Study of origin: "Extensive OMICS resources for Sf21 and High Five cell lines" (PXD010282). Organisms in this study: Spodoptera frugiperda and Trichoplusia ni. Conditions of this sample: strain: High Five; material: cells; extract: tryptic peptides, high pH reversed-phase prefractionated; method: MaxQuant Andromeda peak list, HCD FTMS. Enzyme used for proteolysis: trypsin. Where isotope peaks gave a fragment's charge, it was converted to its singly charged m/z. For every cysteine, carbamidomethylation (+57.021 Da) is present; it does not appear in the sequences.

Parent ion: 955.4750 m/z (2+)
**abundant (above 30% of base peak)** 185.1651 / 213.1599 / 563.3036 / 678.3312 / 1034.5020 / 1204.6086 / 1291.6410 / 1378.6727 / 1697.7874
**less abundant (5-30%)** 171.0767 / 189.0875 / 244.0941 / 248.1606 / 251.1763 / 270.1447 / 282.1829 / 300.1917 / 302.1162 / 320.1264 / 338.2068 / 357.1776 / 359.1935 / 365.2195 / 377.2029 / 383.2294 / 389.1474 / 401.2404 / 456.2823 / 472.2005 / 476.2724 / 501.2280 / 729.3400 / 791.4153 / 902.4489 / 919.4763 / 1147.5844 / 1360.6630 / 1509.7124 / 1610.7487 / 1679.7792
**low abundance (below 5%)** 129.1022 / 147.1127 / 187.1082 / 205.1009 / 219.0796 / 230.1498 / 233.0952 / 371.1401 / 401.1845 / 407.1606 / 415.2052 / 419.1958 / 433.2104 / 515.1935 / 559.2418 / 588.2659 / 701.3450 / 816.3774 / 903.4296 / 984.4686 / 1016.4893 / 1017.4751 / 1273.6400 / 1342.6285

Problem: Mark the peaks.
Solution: 147.1127 (y1); 248.1606 (y2); 377.2029 (y3); 476.2724 (y4); 563.3036 (y5); 678.3312 (y6); 791.4153 (y7); 919.4763 (y8); 1034.5020 (y9); 1147.5844 (y10); 1204.6086 (y11); 1291.6410 (y12); 1378.6727 (y13); 1509.7124 (y14); 1610.7487 (y15); 1697.7874 (y16); 213.1599 (b2); 300.1917 (b3); 401.2404 (b4); 129.1022 (y1-H2O); 230.1498 (y2-H2O); 359.1935 (y3-H2O); 902.4489 (y8-NH3); 1016.4893 (y9-H2O); 1017.4751 (y9-NH3); 1273.6400 (y12-H2O); 1360.6630 (y13-H2O); 1679.7792 (y16-H2O); 282.1829 (b3-H2O); 383.2294 (b4-H2O); 185.1651 (a2); 171.0767 (int. ST-H2O); 187.1082 (int. VS); 189.0875 (int. ST); 205.1009 (int. TM-CO); 219.0796 (int. MS); 233.0952 (int. TM); 244.0941 (int. DQ); 302.1162 (int. STM-H2O); 320.1264 (int. STM); 357.1776 (int. IDQ); 407.1606 (int. STMS); 419.1958 (int. VSTM); 472.2005 (int. DQID)

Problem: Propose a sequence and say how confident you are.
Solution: IVSTMSSGIDQIDSVETK
Reliability: 99%

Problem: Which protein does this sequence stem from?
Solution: Glyoxylate reductase/hydroxypyruvate reductase (LOC113497316, A0A7E5VWY3, Trichoplusia ni), residues 75 to 92.

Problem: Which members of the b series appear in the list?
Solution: b2, b3 and b4.

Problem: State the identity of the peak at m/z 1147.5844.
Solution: The peak at m/z 1147.5844 comes from y10, that is, the last 10 residues (IDQIDSVETK), charge 1+.

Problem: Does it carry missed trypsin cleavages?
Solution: It has none.